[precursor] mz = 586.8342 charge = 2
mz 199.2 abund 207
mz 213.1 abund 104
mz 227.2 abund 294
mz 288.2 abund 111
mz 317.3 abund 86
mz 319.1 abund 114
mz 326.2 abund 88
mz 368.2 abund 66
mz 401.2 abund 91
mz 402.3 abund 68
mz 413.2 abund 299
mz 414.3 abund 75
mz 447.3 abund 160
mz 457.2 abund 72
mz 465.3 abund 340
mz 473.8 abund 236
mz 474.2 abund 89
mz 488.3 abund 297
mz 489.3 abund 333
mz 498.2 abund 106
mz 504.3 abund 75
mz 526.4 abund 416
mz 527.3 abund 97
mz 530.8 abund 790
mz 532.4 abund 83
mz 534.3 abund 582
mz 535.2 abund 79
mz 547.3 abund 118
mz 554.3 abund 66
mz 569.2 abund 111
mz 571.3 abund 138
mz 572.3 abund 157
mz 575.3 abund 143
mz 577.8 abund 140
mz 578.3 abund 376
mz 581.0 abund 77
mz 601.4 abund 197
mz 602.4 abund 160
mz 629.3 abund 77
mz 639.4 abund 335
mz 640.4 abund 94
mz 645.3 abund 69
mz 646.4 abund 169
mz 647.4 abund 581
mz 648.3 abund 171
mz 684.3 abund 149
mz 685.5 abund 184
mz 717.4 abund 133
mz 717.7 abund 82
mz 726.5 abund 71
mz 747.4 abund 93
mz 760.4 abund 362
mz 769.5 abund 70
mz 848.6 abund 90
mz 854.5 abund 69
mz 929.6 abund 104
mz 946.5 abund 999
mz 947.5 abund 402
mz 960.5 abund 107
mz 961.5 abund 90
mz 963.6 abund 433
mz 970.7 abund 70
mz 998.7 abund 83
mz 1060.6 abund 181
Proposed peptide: ILWLLSQGDK (0.99)
PTMs: none; Calculated mass: 1171.6601 Da; Error: -5.3 ppm; Intensity explained: 56%; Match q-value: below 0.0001; Protein's organism: Prymnesium parvum; Neutral mass: 1171.654 Da
Interpreted peaks:
mz 199.2 abund 207 a2+
mz 213.1 abund 104 n/a
mz 227.2 abund 294 b2+
mz 288.2 abund 111 n/a
mz 317.3 abund 86 n/a
mz 319.1 abund 114 y3+
mz 326.2 abund 88 n/a
mz 368.2 abund 66 n/a
mz 401.2 abund 91 n/a
mz 402.3 abund 68 n/a
mz 413.2 abund 299 b3+
mz 414.3 abund 75 b3+ isotope
mz 447.3 abund 160 y4+
mz 457.2 abund 72 n/a
mz 465.3 abund 340 n/a
mz 473.8 abund 236 y8++
mz 474.2 abund 89 n/a
mz 488.3 abund 297 n/a
mz 489.3 abund 333 n/a
mz 498.2 abund 106 n/a
mz 504.3 abund 75 n/a
mz 526.4 abund 416 b4+
mz 527.3 abund 97 b4+ isotope
mz 530.8 abund 790 y9++
mz 532.4 abund 83 n/a
mz 534.3 abund 582 y5+
mz 535.2 abund 79 y5+ isotope
mz 547.3 abund 118 n/a
mz 554.3 abund 66 n/a
mz 569.2 abund 111 n/a
mz 571.3 abund 138 n/a
mz 572.3 abund 157 n/a
mz 575.3 abund 143 n/a
mz 577.8 abund 140 n/a
mz 578.3 abund 376 precursor-H2O++
mz 581.0 abund 77 n/a
mz 601.4 abund 197 n/a
mz 602.4 abund 160 n/a
mz 629.3 abund 77 y6-H2O+
mz 639.4 abund 335 b5+
mz 640.4 abund 94 b5+ isotope
mz 645.3 abund 69 n/a
mz 646.4 abund 169 n/a
mz 647.4 abund 581 y6+
mz 648.3 abund 171 y6+ isotope
mz 684.3 abund 149 n/a
mz 685.5 abund 184 n/a
mz 717.4 abund 133 n/a
mz 717.7 abund 82 n/a
mz 726.5 abund 71 b6+
mz 747.4 abund 93 n/a
mz 760.4 abund 362 y7+
mz 769.5 abund 70 n/a
mz 848.6 abund 90 n/a
mz 854.5 abund 69 b7+
mz 929.6 abund 104 n/a
mz 946.5 abund 999 y8+
mz 947.5 abund 402 y8+ isotope
mz 960.5 abund 107 n/a
mz 961.5 abund 90 n/a
mz 963.6 abund 433 n/a
mz 970.7 abund 70 n/a
mz 998.7 abund 83 n/a
mz 1060.6 abund 181 n/a

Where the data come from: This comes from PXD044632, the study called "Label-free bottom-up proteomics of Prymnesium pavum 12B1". The sample comes from Prymnesium parvum. Recorded for this sample: strain: 12B1; material: lyophilized cell pellet; extract: tryptic peptides (urea/SDS lysate). The proteins had been digested by trypsin. The instrument was Orbitrap Fusion, and the fragmentation method was CID. MS2 resolution: low (0.5 m/z tolerance).